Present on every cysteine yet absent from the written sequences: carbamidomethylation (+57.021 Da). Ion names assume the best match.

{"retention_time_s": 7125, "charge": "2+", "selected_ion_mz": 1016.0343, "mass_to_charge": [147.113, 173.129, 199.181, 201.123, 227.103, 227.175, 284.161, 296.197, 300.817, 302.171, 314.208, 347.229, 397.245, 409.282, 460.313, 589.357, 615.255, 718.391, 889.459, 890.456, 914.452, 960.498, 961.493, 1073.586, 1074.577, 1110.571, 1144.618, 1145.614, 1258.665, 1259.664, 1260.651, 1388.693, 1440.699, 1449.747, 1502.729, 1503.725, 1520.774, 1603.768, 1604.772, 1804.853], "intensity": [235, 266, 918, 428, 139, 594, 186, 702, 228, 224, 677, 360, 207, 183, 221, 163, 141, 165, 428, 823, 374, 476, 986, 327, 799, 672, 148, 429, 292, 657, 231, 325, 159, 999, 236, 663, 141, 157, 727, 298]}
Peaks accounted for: 147.11 y1 +K; 347.23 y3 +TV; 460.31 y4 +L; 589.36 y5 +E; 718.39 y6 +E; 889.46 y8 +GN; 960.50 y9 +A; 1073.59 y10 +L; 1144.62 y11 +A; 1259.66 y12 +N(deam); 1388.69 y13 +E; 1503.73 y14 +D; 1604.77 y15 +T; 227.18 b2 +LI; 314.21 b3 +S; 296.20 b3-18; 409.28 b4-18; 199.18 a2; 173.13 IS-28 internal; 201.12 IS internal; 284.16 SLT-18 internal; 302.17 SLT internal
ID: LISLTDEN(deam)ALAGNEELTVK
Chance of being right: 0.75
Other candidates: LISLTDENALAGN(deam)EELTVK - 0.15
Protein: Endoplasmin (Hsp90b1, Q66HD0)
Position in protein: 117-135
Species: Rattus norvegicus

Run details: Sample from Rattus norvegicus. Experimental condition: strain: Sprague-Dawley; material: liver; treatment: none (standard diet alone); dose: 0 mg/kg body weight; medium: standard diet; time: 12 weeks. Digestion enzyme: trypsin. How were the spectra acquired? On Q Exactive, using HCD.